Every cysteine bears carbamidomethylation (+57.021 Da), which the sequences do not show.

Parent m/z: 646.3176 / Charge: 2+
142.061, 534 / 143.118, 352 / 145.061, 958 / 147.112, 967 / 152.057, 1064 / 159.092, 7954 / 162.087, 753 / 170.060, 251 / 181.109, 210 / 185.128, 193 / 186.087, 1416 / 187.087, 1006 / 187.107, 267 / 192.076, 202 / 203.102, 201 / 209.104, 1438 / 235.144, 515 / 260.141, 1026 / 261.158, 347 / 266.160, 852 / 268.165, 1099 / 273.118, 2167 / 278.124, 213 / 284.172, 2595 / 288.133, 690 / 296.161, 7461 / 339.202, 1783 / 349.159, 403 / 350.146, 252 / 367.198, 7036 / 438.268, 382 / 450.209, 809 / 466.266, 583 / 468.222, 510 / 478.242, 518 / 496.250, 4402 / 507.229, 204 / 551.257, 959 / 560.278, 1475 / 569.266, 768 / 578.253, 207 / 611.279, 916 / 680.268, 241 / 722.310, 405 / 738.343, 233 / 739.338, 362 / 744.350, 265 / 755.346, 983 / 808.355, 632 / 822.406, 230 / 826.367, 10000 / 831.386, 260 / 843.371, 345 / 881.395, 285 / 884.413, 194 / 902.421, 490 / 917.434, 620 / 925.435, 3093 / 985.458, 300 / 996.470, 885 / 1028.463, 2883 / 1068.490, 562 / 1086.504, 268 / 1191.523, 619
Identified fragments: 147.112: y1 | 185.128: int(AL) | 187.107: int(VS) | 266.160: y2-H2O | 268.165: a3 | 284.172: y2 | 296.161: b3 | 339.202: a4 | 350.146: int(PDH) | 367.198: b4 | 438.268: a5 | 466.266: b5 | 478.242: y4-H2O | 496.250: y4 | 611.279: y5 | 722.310: y6-NH3 | 739.338: y6 | 808.355: y7-H2O | 826.367: y7 | 925.435: y8 | 996.470: y9
Peptide call: (-17.03)-QALAVSQDPDHK
Reliability: 99%
Modified residues: cyclisation to pyroglutamate on the N-terminus
Elemental formula: C55H86N16O20
Calculated monoisotopic mass: 1290.6204 Da
Matched intensity: 56%
Cleavages seen: 8 of 11
Protein match: Probable coatomer subunit beta' (copb-2, Q20168)
Position in protein: 632-643
Precursor neutral mass: 1290.621 Da

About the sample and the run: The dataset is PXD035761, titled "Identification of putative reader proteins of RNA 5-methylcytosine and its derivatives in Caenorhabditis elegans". Organism of origin: Caenorhabditis elegans. Conditions of this sample: material: whole worm lysate, RNA bait pulldown; time: gravid adult; medium: NGM plates with E. coli HB101. The enzyme used for digestion was trypsin. The measurements were made on Q Exactive. These are deconvoluted peaks, so an ion of higher charge, the precursor included, can appear at its 1+ m/z.